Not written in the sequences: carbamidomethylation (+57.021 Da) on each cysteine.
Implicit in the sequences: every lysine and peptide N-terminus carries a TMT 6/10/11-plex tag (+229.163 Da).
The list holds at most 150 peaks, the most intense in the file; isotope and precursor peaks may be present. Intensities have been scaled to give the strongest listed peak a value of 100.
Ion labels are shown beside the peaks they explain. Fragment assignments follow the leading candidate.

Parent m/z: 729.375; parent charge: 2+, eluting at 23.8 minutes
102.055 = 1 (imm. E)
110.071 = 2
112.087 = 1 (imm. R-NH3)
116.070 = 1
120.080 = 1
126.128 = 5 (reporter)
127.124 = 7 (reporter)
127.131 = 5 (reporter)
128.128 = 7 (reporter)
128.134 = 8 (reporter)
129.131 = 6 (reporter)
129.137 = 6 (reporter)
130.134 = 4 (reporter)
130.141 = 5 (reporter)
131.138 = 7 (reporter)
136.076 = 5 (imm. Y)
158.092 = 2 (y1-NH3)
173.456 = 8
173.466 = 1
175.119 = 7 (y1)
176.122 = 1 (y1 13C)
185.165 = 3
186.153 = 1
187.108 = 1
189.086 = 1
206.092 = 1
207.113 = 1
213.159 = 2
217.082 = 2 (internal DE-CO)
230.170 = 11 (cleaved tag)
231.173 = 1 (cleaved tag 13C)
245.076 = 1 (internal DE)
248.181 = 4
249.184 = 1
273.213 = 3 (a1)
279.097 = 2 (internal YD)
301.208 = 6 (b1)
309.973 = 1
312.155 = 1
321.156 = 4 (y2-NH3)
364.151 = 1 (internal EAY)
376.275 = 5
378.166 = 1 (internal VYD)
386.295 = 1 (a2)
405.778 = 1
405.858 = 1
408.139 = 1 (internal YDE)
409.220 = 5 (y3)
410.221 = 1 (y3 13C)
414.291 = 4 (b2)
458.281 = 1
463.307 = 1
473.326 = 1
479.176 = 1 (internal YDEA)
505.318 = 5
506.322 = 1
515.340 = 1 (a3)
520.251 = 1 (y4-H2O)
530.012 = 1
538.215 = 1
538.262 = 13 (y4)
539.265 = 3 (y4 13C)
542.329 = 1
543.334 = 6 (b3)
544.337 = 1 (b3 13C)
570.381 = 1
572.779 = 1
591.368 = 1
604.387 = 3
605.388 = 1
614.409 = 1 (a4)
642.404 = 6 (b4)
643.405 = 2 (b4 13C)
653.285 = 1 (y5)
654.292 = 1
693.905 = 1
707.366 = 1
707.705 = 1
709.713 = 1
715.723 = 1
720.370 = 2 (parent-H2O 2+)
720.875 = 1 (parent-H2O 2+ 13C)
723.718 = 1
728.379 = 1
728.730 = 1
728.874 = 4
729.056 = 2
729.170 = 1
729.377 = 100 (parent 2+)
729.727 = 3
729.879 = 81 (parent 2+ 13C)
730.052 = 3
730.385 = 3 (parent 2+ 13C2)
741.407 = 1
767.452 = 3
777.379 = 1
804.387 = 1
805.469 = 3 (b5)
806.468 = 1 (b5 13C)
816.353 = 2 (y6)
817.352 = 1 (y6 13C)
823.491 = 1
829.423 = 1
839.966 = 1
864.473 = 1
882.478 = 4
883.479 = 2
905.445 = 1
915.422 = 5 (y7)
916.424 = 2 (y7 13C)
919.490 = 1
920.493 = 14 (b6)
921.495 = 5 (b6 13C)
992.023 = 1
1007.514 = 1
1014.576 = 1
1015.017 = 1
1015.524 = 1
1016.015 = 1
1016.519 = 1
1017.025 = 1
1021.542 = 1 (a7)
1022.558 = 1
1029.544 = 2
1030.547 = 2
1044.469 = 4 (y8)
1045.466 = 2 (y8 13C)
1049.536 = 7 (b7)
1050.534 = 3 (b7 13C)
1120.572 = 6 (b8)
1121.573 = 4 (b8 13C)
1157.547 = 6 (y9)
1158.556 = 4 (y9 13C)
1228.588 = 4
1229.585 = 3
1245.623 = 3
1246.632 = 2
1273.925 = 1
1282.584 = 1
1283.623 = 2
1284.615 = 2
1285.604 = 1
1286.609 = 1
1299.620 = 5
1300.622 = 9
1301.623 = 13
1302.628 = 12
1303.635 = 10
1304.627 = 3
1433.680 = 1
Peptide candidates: {"ALEVYDEAYR": 0.99}
Modifications: only the fixed ones | Explained intensity: 71% | Protein's organism: Homo sapiens | Observed mass: 1456.735 Da | Order taken from the database: none

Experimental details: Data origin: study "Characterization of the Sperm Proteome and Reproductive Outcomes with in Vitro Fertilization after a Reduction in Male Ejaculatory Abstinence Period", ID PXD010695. Sample organism: Homo sapiens. Sample conditions: material: sperm from semen; clinical group: normal. The sample was digested using trypsin. Fragmentation was carried out by HCD, with Orbitrap Fusion as the instrument.